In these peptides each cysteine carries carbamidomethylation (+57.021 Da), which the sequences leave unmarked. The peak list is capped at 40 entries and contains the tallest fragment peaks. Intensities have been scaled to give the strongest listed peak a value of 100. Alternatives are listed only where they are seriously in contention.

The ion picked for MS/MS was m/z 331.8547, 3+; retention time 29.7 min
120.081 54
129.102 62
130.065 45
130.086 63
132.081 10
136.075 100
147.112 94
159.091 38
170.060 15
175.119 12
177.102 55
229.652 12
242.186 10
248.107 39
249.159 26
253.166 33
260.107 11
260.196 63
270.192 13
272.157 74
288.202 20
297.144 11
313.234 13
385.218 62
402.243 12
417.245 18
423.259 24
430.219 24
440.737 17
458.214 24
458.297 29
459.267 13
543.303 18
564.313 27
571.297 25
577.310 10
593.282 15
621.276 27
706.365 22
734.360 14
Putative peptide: IRDWYLK
Confidence in the match: 99%
Also possible: none found
Chemical formula: C48H72N12O11
Precursor mass error: -2.1 ppm
Intensity explained: 57%
Backbone bonds with an ion: 6 of 6
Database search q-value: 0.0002
Protein: Keratin, type I cytoskeletal 19 (A0A3Q2L5E0)
Residues the ladder does not order: none
Assigned peaks:
120.081 54 n/a
129.102 62 y1-18
130.065 45 n/a
130.086 63 y1-17
132.081 10 n/a
136.075 100 imm. Y
147.112 94 y1
159.091 38 imm. W
170.060 15 n/a
175.119 12 n/a
177.102 55 n/a
229.652 12 n/a
242.186 10 y2-18
248.107 39 n/a
249.159 26 n/a
253.166 33 b2-17
260.107 11 n/a
260.196 63 y2
270.192 13 b2
272.157 74 n/a
288.202 20 n/a
297.144 11 n/a
313.234 13 n/a
385.218 62 b3
402.243 12 n/a
417.245 18 n/a
423.259 24 y3
430.219 24 n/a
440.737 17 y6^2
458.214 24 RDW internal
458.297 29 n/a
459.267 13 n/a
543.303 18 a4
564.313 27 n/a
571.297 25 b4
577.310 10 n/a
593.282 15 n/a
621.276 27 RDWY internal
706.365 22 a5
734.360 14 b5

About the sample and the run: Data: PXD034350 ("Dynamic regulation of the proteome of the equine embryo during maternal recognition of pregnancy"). In terms of species, the sample is from Equus caballus. Experimental condition: material: embryo (conceptus). Digestion was done with trypsin. Tandem mass spectra were obtained on Q Exactive HF by means of HCD fragmentation.